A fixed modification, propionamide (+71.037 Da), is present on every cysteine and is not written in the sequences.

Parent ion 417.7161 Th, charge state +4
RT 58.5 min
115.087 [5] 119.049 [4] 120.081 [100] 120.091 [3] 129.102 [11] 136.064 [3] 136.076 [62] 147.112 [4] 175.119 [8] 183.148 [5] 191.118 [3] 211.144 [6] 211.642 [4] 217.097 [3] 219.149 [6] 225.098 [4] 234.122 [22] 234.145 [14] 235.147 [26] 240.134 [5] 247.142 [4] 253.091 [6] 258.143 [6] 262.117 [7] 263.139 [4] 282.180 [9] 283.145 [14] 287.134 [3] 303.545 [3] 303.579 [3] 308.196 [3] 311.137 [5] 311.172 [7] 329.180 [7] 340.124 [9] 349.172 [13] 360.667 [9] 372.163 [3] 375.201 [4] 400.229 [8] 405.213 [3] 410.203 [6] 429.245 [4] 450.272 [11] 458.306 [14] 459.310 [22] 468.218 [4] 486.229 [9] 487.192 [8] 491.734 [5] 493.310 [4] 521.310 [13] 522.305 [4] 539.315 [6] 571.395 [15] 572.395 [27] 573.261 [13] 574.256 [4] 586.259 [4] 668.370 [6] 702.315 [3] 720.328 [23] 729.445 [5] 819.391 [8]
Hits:
1) EKPLAFYVFSHN[Deamidated]SK (confidence 99%)
Elemental formula: C79H114N18O22 | Precursor mass error: -0.1 ppm | Matched intensity: 65% | Bonds covered: 10 of 13 | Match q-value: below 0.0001 | Source protein: Aldehyde dehydrogenase family 3 member A2 (ALDH3A2, A0A3Q1LJ52) | Position in protein: 401-414 | Order not shown by the fragments: E1-K2, P3-A5
Matched peaks:
  120.081 immonium F
  129.102 y1-18
  136.076 immonium Y
  147.112 y1
  183.148 internal PL-28
  211.144 internal PL
  219.149 internal VF-28
  225.098 internal SH
  234.145 y2
  240.134 b2-18
  247.142 internal VF
  253.091 internal HN[Deamidated]
  258.143 b2
  263.139 internal YV
  282.180 internal PLA
  283.145 internal FY-28
  287.134 y5^2
  311.137 internal FY
  340.124 internal SHN[Deamidated]
  349.172 y3
  360.667 y6^2
  372.163 internal FSH
  410.203 y7^2
  429.245 internal PLAF
  450.272 b4-18
  468.218 y4-18
  486.229 y4
  487.192 internal FSHN[Deamidated]
  491.734 y8^2
  521.310 b5-18
  539.315 b5
  573.261 y5
  668.370 b6-18
  702.315 y6-18
  720.328 y6
  819.391 y7

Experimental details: The sample was prepared from Bos taurus. Sample details: strain: German Holstein; material: kidney cortex and medulla; medium: total mixed ration, 15% crude protein. The proteins underwent trypsin digestion. The measurements were made on Q Exactive HF.